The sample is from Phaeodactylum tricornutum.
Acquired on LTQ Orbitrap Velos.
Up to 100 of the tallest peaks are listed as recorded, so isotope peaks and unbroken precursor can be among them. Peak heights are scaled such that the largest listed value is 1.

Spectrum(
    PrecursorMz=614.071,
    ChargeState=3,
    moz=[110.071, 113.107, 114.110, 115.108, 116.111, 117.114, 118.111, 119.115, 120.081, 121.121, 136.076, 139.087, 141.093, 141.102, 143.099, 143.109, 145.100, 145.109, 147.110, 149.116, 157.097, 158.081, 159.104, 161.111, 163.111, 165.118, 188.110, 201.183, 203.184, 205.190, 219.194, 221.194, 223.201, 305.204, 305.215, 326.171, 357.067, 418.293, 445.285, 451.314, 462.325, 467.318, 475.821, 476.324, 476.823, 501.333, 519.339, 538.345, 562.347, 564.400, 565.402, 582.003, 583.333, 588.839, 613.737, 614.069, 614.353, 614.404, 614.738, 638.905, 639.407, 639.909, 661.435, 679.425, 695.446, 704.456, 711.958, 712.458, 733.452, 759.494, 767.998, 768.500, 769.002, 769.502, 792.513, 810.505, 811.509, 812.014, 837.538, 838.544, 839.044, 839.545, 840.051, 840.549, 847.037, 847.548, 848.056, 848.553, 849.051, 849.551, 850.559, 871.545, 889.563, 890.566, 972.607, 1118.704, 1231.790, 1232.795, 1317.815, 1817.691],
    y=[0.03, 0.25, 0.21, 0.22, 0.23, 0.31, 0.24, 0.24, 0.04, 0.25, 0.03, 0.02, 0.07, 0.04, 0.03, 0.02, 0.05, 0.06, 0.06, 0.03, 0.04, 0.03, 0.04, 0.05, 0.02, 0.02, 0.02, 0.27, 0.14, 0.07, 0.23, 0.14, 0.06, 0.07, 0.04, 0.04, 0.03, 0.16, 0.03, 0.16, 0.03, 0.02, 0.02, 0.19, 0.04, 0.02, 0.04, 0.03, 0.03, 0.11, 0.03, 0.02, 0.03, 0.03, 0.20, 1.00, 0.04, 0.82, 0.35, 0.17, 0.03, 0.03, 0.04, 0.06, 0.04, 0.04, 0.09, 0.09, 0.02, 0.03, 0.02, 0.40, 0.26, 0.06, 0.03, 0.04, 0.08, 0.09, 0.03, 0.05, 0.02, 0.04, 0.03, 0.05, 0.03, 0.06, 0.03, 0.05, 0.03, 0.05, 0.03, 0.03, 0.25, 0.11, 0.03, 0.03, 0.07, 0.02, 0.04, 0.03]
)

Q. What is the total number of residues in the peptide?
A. Residues: 8.

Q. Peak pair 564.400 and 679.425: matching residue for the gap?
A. The gap amounts to 115.025; the matching residue is aspartate (D) at residue mass 115.027.

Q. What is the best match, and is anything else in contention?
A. [+304.2054]-ITK[+304.2054]PLDLK[+304.2054]
Assignment confidence: almost certain, 99%

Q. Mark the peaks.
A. y1 at 451.314; y2 at 564.400; y3 at 679.425; y4 at 792.513; y5 at 889.563; y5 2+ at 445.285; y6 2+ at 661.435; y7 2+ at 711.958; b1 at 418.293; b2 at 519.339; b3 2+ at 476.324; b6 2+ at 638.905; b7 2+ at 695.446; y5-H2O at 871.545; b2-H2O at 501.333; b3-H2O 2+ at 467.318; precursor 3+ at 614.069; PLD internal at 326.171; tag ion at 305.215; reporter ion at 113.107; reporter ion at 114.110; reporter ion at 115.108; reporter ion at 116.111; reporter ion at 117.114; reporter ion at 118.111; reporter ion at 119.115; reporter ion at 121.121; b3 2+ isotope at 476.823; y2 isotope at 565.402; precursor 3+ isotope at 614.404; precursor 3+ 2nd isotope at 614.738; b6 2+ isotope at 639.407; b6 2+ 2nd isotope at 639.909; y7 2+ isotope at 712.458; y5 isotope at 890.566